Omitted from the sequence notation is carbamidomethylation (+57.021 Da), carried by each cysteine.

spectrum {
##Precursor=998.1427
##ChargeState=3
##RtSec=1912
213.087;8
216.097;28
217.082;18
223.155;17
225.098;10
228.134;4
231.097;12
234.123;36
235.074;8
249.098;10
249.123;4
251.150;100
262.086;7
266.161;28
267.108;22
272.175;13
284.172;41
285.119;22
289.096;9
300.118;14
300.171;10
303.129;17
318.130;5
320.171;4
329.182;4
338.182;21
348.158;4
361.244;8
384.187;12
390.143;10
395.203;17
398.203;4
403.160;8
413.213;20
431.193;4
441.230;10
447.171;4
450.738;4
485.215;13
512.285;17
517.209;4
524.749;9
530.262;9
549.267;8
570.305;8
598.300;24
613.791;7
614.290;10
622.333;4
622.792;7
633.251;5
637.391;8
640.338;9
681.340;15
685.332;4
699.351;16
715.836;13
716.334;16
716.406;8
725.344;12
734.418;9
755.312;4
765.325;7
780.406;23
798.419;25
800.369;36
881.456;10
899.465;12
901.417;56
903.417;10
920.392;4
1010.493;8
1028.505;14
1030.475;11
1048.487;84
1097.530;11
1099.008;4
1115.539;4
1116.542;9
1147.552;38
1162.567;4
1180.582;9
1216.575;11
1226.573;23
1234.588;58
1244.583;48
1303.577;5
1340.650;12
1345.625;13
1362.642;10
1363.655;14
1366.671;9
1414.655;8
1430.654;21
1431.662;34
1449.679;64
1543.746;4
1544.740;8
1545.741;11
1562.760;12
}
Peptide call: LHSM[Oxidation]LTVTESEWLSQSVFTCQVEHK
Confidence: 99%
Competing matches: none close
Mods: oxidation on M4; Molecular formula: C130H202N34O43S2; Precursor error: -1.5 ppm; Explained intensity: 90%; Cleavages seen: 22 of 24; Neutral mass: 2991.406 Da; Order not fixed by the main ion series: L1-H2, H24-K25
Marked peaks: 284.172 (y2+); 413.213 (y3+); 512.285 (y4+); 640.338 (y5+); 800.369 (y6+); 901.417 (y7+); 1048.487 (y8+); 524.749 (y8++); 1147.552 (y9+); 1234.588 (y10+); 1362.642 (y11+); 1449.679 (y12+); 725.344 (y12++); 1562.760 (y13+); 251.150 (b2+); 338.182 (b3+); 485.215 (b4+); 598.300 (b5+); 699.351 (b6+); 798.419 (b7+); 899.465 (b8+); 1028.505 (b9+); 1115.539 (b10+); 1244.583 (b11+); 622.792 (b11++); 1430.654 (b12+); 715.836 (b12++); 1543.746 (b13+); 266.161 (y2-H2O+); 395.203 (y3-H2O+); 622.333 (y5-H2O+); 1030.475 (y8-H2O+); 1216.575 (y10-H2O+); 1345.625 (y11-NH3+); 1431.662 (y12-H2O+); 716.334 (y12-H2O++); 1544.740 (y13-H2O+); 1545.741 (y13-NH3+); 320.171 (b3-H2O+); 681.340 (b6-H2O+); 734.418 (b7-CH4SO+); 780.406 (b7-H2O+); 881.456 (b8-H2O+); 441.230 (b8-H2O++); 1010.493 (b9-H2O+); 1097.530 (b10-H2O+); 549.267 (b10-H2O++); 1180.582 (b11-CH4SO+); 1226.573 (b11-H2O+); 613.791 (b11-H2O++); 1366.671 (b12-CH4SO+); 1414.655 (b24-H2O++); 223.155 (a2+); 570.305 (a5+); 213.087 (int. TE-H2O); 216.097 (int. SQ); 217.082 (int. ES); 225.098 (int. HS); 228.134 (int. QV); 231.097 (int. TE); 235.074 (int. SM[Oxidation]); 249.098 (int. EH-H2O); 249.123 (int. FT); 262.086 (int. TC); 267.108 (int. EH); 272.175 (int. WL-CO); 285.119 (int. SQS-H2O); 289.096 (int. CQ); 300.118 (int. TES-H2O); 300.171 (int. WL); 303.129 (int. SQS); 318.130 (int. TES); 329.182 (int. LSQ); 348.158 (int. SM[Oxidation]L); 390.143 (int. TCQ); 403.160 (int. SEW); 447.171 (int. TESE); 517.209 (int. CQVE); 614.290 (b11-H2O++ 13C); 1363.655 (y11+ 13C)

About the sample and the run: Enzyme used for proteolysis: trypsin. Fragment spectra were generated by HCD and measured on Q Exactive.